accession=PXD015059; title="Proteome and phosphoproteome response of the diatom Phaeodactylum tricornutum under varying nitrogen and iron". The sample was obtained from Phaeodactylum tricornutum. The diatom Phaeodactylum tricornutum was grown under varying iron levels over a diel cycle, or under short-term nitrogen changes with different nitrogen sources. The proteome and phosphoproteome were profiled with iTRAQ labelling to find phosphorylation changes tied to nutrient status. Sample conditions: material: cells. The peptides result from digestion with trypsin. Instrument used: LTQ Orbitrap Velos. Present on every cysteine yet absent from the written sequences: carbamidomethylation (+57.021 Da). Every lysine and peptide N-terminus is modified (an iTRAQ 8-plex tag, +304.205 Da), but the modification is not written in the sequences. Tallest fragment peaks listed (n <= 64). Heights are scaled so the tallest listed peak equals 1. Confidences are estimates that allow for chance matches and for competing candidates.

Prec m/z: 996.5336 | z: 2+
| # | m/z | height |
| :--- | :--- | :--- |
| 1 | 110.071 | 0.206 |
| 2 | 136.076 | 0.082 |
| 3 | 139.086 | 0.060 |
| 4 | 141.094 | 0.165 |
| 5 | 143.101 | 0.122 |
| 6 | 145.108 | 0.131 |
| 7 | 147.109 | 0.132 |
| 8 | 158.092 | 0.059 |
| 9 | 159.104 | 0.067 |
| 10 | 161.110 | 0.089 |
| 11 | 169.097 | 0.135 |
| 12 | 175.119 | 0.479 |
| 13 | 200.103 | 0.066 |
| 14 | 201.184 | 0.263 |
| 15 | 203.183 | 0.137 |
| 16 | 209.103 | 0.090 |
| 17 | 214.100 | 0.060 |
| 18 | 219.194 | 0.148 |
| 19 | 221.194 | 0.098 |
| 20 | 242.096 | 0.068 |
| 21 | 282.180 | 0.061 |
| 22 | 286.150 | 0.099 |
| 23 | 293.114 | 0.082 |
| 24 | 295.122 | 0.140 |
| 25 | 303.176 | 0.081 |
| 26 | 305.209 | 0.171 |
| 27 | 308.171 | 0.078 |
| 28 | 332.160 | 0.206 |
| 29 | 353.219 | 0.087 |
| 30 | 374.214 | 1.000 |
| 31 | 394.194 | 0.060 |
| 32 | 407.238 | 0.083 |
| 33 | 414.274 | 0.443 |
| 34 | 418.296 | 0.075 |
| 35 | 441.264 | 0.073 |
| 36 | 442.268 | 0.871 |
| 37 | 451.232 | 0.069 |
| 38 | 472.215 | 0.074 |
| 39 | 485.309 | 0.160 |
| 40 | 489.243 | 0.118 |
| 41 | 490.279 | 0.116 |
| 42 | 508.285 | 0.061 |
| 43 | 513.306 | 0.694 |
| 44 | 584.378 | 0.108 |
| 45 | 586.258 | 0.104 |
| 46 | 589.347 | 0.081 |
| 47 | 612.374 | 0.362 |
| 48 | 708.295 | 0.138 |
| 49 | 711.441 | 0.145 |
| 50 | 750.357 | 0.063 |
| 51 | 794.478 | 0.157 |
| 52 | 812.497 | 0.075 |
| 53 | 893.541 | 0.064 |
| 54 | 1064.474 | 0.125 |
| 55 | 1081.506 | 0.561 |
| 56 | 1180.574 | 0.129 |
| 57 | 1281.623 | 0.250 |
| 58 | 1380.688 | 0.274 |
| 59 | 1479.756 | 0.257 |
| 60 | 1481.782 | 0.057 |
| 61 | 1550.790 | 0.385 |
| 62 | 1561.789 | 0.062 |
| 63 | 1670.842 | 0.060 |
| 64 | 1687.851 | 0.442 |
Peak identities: 175.119 y1 +R, 303.176 y2 +Q, 374.214 y3 +A, 489.243 y4 +D, 750.357 y6 +FN, 1081.506 y9 +PAY, 1180.574 y10 +V, 1281.623 y11 +T, 1380.688 y12 +V, 1479.756 y13 +V, 1550.790 y14 +A, 442.268 b1 +H, 513.306 b2 +A, 612.374 b3 +V, 711.441 b4 +V, 812.497 b5 +T, 158.092 y1-NH3, 286.150 y2-NH3, 472.215 y4-NH3, 586.258 y5-NH3, 1064.474 y9-NH3, 794.478 b5-H2O, 893.541 b6-H2O, 414.274 a1, 485.309 a2, 584.378 a3, 169.097 int(PA), 200.103 int(AQ), 332.160 int(PAY), 708.295 int(PAYFND), 110.071 imm H, 136.076 imm Y
Top candidate: HAVVTVPAYFNDAQR - 99%
Modified residues: only the fixed ones
Monoisotopic mass: 1991.0532 Da
Precursor error: -0.3 ppm
Matched intensity: 70%
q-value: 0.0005
Precursor neutral mass: 1991.053 Da